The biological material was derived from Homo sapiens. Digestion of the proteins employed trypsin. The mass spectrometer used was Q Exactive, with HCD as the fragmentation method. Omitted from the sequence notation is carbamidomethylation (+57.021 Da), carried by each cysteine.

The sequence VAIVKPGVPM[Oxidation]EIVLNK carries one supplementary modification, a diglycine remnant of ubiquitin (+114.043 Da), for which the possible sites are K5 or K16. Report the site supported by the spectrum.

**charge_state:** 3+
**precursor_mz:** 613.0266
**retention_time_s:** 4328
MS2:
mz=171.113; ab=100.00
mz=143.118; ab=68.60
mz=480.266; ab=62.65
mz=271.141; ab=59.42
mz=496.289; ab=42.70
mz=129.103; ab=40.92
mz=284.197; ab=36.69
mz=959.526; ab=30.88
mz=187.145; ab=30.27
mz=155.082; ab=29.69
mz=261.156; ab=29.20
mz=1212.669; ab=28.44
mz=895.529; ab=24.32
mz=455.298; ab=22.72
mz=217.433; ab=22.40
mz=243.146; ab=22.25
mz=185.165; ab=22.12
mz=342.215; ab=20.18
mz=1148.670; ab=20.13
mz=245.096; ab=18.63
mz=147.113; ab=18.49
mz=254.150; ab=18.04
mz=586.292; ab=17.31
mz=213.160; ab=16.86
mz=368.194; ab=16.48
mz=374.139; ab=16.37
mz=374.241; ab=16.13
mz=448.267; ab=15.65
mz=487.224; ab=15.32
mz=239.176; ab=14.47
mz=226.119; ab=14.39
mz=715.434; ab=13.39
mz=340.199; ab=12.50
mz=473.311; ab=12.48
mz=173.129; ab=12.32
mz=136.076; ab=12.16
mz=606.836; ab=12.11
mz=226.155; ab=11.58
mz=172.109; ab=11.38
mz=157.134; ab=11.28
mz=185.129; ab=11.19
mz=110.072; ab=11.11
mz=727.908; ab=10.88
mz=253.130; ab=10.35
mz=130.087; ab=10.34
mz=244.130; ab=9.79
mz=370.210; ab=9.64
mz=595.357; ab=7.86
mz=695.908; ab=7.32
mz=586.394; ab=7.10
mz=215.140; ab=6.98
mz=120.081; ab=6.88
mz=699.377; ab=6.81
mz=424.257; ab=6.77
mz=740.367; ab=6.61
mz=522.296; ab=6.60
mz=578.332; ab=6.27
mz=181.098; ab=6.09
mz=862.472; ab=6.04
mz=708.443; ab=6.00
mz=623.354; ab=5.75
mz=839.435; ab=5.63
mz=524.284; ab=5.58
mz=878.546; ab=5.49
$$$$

The modification is on K5: VAIVK[GG]PGVPM[Oxidation]EIVLNK. A modification at K5 accounts for y8 2+ at 480.266, y8 at 959.526 and y11 at 1212.669, whereas one at K16 does not.

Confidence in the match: very strong
Peak identities:
- 147.113: y1
- 261.156: y2
- 374.241: y3
- 473.311: y4
- 586.394: y5
- 715.434: y6
- 862.472: y7
- 959.526: y8
- 480.266: y8 2+
- 1212.669: y11
- 606.836: y11 2+
- 727.908: y12 2+
- 171.113: b2
- 284.197: b3
- 878.546: b8
- 129.103: y1-H2O
- 130.087: y1-NH3
- 243.146: y2-H2O
- 244.130: y2-NH3
- 455.298: y4-H2O
- 895.529: y8-CH4SO
- 448.267: y8-CH4SO 2+
- 1148.670: y11-CH4SO
- 695.908: y12-CH4SO 2+
- 143.118: a2
- 254.150: internal-PGV
- 374.139: internal-PM[Oxidation]E
- 487.224: internal-PM[Oxidation]EI
- 496.289: internal-VK[GG]PG
- 586.292: internal-PM[Oxidation]EIV
- 699.377: internal-PM[Oxidation]EIVL